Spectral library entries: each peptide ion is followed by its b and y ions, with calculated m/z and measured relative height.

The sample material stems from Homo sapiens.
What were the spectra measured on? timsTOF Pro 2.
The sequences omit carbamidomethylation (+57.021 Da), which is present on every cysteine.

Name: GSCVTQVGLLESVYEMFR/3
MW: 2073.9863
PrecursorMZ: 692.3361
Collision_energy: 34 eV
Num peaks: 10
322.187 100 y_2
453.228 49 y_3
582.270 11 y_4
587.284 35 y_9^2
745.334 23 y_5
836.424 20 y_14^2
844.402 42 y_6
931.434 38 y_7
1060.477 21 y_8
1173.561 22 y_9

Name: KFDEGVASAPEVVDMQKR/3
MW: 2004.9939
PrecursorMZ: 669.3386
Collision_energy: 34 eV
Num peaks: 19
417.703 21 b_8^2
431.272 37 y_3
438.242 48 y_7^2
502.763 54 y_8^2
551.290 19 y_9^2
562.313 42 y_4
566.269 45 b_11^2
577.262 19 b_5
676.330 19 b_6
677.340 21 y_5
747.367 31 b_7
776.408 100 y_6
865.923 7 y_16^2
875.477 16 y_7
905.436 46 b_9
1004.519 26 y_8
1101.572 7 y_9
1131.532 21 b_11
1230.600 17 b_12

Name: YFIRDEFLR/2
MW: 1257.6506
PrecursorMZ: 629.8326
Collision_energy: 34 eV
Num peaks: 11
311.139 58 b_2
435.271 18 y_3
564.314 100 y_4
580.324 38 b_4
679.341 11 y_5
695.351 55 b_5
824.394 12 b_6
835.442 10 y_6
971.462 9 b_7
1084.546 19 b_8
1095.595 47 y_8

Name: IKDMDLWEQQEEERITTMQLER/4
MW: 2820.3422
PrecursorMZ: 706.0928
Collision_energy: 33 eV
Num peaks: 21
304.162 21 y_2
357.213 51 b_3
417.246 11 y_3
488.254 10 b_4
516.247 35 b_8^2
545.304 33 y_4
580.276 55 b_9^2
603.281 37 b_5
638.838 100 y_10^2
676.345 38 y_5
703.359 42 y_11^2
716.365 77 b_6
767.880 61 y_12^2
777.392 35 y_6
831.909 96 y_13^2
895.939 25 y_14^2
902.444 20 b_7
960.460 35 y_15^2
991.524 19 y_8
1031.487 35 b_8
1159.545 25 b_9

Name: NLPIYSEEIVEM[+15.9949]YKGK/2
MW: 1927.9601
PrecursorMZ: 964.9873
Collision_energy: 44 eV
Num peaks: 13
325.187 63 b_3
332.229 95 y_3
438.271 75 b_4
495.293 16 y_4
601.334 28 b_5
642.328 35 y_5
688.366 13 b_6
771.371 100 y_6
870.439 25 y_7
983.523 14 y_8
1241.608 19 y_10
1491.704 13 y_12
1604.788 15 y_13

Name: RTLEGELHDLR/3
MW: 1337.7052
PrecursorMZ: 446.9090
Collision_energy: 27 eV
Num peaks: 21
270.648 24 y_4^2
288.203 55 y_2
343.677 21 b_6^2
371.240 24 b_3
403.230 47 y_3
420.222 26 y_7^2
468.749 9 b_8^2
500.283 16 b_4
526.262 28 b_9^2
540.289 100 y_4
541.285 24 y_9^2
557.304 55 b_5
591.809 9 y_10^2
653.373 29 y_5
686.347 53 b_6
782.416 21 y_6
799.431 21 b_7
839.437 4 y_7
968.480 17 y_8
1051.517 4 b_9
1081.564 15 y_9